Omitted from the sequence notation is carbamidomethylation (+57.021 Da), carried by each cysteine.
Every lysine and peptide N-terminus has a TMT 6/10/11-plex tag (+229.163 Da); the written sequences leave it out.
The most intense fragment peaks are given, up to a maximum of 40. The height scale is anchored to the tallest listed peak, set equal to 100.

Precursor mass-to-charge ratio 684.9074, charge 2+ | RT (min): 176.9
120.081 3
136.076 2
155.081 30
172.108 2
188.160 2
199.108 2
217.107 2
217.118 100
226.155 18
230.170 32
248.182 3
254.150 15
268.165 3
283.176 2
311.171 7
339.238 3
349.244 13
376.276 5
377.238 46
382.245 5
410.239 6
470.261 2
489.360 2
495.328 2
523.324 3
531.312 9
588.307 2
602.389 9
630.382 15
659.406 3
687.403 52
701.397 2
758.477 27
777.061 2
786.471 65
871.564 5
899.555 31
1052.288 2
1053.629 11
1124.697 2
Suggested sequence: FPGVGVLPGVPT
Confidence: secure, 99%
Next best: nothing close
Mods: only the fixed ones
Calculated monoisotopic mass: 1367.8016 Da
Precursor error: -1.0 ppm
Share of listed intensity explained: 90%
Cleavages seen: 8 of 11
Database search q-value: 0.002
Precursor neutral mass: 1367.800 Da
Termini: one end was not made by the enzyme
Peak annotations: y(2) (217.118), y(5) (470.261), b(1) (377.238), b(3) (531.312), b(4) (630.382), b(5) (687.403), b(6) (786.471), b(7) (899.555), b(9) (1053.629), y(2)-H2O (199.108), a(1) (349.244), a(4) (602.389), a(5) (659.406), a(6) (758.477), a(7) (871.564), internal PG (155.081), internal PGV (254.150), internal LPG (268.165), internal PGVG (311.171), internal PGVGV (410.239), internal PGVGVL (523.324), immonium F (120.081), tag ion (230.170)

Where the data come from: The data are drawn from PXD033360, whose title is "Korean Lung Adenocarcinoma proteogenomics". Species sampled: Homo sapiens. The peptides come from proteins digested with trypsin. Precursors were fragmented using HCD; instrument: Q Exactive.